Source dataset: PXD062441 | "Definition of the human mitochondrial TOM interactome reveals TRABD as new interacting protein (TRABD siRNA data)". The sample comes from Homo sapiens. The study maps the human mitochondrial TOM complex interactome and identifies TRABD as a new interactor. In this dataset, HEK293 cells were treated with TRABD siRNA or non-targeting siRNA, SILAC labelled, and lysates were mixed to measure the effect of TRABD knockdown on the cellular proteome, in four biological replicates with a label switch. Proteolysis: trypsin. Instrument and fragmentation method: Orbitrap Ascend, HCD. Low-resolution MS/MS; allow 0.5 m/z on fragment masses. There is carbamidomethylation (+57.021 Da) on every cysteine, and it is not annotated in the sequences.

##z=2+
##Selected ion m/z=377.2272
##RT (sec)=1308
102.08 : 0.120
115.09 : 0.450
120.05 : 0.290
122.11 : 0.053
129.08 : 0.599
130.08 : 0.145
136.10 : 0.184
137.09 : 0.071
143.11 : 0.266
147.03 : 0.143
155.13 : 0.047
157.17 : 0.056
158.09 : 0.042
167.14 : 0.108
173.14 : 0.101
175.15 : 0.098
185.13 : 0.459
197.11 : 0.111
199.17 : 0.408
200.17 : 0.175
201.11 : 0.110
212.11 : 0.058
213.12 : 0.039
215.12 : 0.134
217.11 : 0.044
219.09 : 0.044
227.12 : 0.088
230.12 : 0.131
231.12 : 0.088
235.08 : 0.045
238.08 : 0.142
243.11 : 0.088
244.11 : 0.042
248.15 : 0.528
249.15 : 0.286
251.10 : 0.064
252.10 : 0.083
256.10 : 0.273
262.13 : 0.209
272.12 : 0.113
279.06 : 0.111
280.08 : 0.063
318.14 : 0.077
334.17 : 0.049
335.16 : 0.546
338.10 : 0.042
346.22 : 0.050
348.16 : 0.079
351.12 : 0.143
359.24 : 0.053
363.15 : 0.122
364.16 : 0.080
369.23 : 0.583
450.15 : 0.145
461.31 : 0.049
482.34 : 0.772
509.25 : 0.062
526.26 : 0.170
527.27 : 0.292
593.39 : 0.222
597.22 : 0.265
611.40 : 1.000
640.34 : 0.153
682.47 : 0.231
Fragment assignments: {"185.13": "y1", "256.10": "y2", "369.23": "y3", "482.34": "y4", "611.40": "y5", "682.47": "y6", "143.11": "b2", "272.12": "b3", "167.14": "y1-H2O", "238.08": "y2-H2O", "593.39": "y5-H2O", "115.09": "a2"}
Possible identities:
1. AAEILAR(+10) (confidence 0.80)
2. AAELLAR(+10) (confidence 0.20)
The I/L forms fit the peaks equally well.